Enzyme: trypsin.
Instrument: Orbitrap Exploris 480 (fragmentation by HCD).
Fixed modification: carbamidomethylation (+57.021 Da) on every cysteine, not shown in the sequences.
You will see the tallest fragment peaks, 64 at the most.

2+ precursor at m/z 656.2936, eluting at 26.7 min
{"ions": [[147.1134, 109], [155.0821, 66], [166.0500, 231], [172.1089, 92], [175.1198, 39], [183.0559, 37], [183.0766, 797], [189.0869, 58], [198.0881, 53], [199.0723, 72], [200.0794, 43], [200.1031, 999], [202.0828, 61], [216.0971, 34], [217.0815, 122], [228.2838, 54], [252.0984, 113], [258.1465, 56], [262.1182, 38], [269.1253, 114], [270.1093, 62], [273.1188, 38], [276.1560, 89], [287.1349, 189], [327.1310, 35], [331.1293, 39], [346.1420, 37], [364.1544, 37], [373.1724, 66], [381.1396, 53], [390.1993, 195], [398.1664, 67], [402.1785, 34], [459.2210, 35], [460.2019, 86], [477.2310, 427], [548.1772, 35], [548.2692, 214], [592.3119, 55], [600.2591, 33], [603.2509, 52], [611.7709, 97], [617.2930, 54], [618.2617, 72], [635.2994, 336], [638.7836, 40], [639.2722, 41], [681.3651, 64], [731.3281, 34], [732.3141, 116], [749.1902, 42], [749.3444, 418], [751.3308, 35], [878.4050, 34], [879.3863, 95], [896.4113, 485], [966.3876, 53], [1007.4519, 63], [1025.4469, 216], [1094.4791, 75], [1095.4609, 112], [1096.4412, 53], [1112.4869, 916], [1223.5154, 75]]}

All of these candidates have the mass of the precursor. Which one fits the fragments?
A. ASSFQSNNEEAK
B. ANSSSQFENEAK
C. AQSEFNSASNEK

C = AQSEFNSASNEK.

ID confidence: very strong
Fragment matches:
147.1134	y(1)+
276.1560	y(2)+
390.1993	y(3)+
477.2310	y(4)+
548.2692	y(5)+
635.2994	y(6)+
749.3444	y(7)+
896.4113	y(8)+
1025.4469	y(9)+
1112.4869	y(10)+
200.1031	b(2)+
287.1349	b(3)+
258.1465	y(2)-H2O+
373.1724	y(3)-NH3+
459.2210	y(4)-H2O+
460.2019	y(4)-NH3+
617.2930	y(6)-H2O+
731.3281	y(7)-H2O+
732.3141	y(7)-NH3+
878.4050	y(8)-H2O+
879.3863	y(8)-NH3+
1007.4519	y(9)-H2O+
1094.4791	y(10)-H2O+
1095.4609	y(10)-NH3+
1223.5154	y(11)-NH3+
611.7709	y(11)-H2O++
183.0766	b(2)-NH3+
269.1253	b(3)-H2O+
270.1093	b(3)-NH3+
398.1664	b(4)-H2O+
172.1089	a(2)+
189.0869	internal-SE-CO
198.0881	internal-QS-H2O
199.0723	internal-SE-H2O
202.0828	internal-NS
216.0971	internal-QS
217.0815	internal-SE
262.1182	internal-FN
273.1188	internal-NSA